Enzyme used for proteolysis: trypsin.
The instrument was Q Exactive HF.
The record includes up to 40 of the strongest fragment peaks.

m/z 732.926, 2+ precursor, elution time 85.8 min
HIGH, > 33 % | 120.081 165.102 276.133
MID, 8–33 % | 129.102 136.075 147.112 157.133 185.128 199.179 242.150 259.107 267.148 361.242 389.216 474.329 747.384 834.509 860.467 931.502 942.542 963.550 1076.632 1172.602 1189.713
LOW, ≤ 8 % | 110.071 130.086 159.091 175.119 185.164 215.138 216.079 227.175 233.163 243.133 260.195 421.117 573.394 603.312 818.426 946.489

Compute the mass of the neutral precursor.
Taking the proton mass 1.00728 off the m/z and then multiplying by 2 gives 1463.837 Da.

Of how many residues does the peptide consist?
The peptide has 12 residues.

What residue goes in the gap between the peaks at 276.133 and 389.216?
The spacing comes out at 113.083. That corresponds to leucine or isoleucine (L/I), residue mass 113.084.

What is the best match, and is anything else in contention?
FQLIENFVITLK [99%]

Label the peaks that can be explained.
imm(F) = 120.081 | y1-H2O = 129.102 | y1-NH3 = 130.086 | y1 = 147.112 | internal LI-CO = 199.179 | internal IT = 215.138 | internal LI = 227.175 | internal QL = 242.150 | internal IE = 243.133 | b2-NH3 = 259.107 | y2 = 260.195 | b2 = 276.133 | y3 = 361.242 | b3 = 389.216 | y4 = 474.329 | y5 = 573.394 | y7 = 834.509 | y8 = 963.550 | y9 = 1076.632 | y10 = 1189.713

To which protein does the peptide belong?
Laminin subunit alpha (A0A7M7Q8R6), residues 1302 to 1313.

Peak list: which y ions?
y1, y2, y3, y4, y5, y7, y8, y9 and y10.

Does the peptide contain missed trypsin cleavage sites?
No missed cleavages.

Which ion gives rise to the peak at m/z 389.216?
The peak at m/z 389.216 comes from b3, that is, the first 3 residues (FQL), charge 1+.